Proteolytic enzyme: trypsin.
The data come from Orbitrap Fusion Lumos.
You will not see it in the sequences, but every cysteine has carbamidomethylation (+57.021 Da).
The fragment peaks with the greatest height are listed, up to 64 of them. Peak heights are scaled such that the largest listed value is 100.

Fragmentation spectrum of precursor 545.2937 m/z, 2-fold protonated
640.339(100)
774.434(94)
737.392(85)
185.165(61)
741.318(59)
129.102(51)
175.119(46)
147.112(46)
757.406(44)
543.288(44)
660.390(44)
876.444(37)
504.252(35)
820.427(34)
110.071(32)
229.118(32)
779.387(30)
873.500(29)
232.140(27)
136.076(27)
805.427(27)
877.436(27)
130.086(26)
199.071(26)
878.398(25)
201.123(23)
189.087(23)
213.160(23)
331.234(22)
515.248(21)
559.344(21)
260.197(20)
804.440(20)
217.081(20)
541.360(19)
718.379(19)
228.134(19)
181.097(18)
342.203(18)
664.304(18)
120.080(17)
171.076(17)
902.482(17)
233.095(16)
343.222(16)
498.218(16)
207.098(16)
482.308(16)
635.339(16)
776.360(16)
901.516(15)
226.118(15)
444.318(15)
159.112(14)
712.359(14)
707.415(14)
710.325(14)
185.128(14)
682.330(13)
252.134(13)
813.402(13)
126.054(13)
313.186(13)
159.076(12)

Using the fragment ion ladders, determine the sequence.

The precursor at m/z 545.2937 with charge 2+ has a neutral mass of 1088.573 Da.

The y ladder begins at 19.018 (water plus a proton) and is read from the C-terminus:
y1 147.112: +128.094 = K
y2 260.197: +113.085 = L/I
y3 331.234: +71.037 = A
y4 444.318: +113.084 = L/I
y5 559.344: +115.026 = D
y6 660.390: +101.046 = T
y7 774.434: +114.044 = N
y8 873.500: +99.066 = V
Spacing between the final y ion and MH+: 216.08 = possibly D + T, or E + S (order not shown)

Result: [gap 216.08]VNTDLALK, incomplete where a mass is shown. L = Leu or Ile.

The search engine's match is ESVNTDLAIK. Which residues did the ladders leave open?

- ES: calculated 216.075, observed 216.08
Total: 1088.571 Da calculated, 1088.573 Da from the precursor.

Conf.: 99%
Annotation: 147.112 -> y1 +K, 260.197 -> y2 +I, 331.234 -> y3 +A, 444.318 -> y4 +L, 559.344 -> y5 +D, 660.390 -> y6 +T, 774.434 -> y7 +N, 873.500 -> y8 +V, 217.081 -> b2 +ES, 129.102 -> y1-H2O, 130.086 -> y1-NH3, 757.406 -> y7-NH3, 199.071 -> b2-H2O, 189.087 -> a2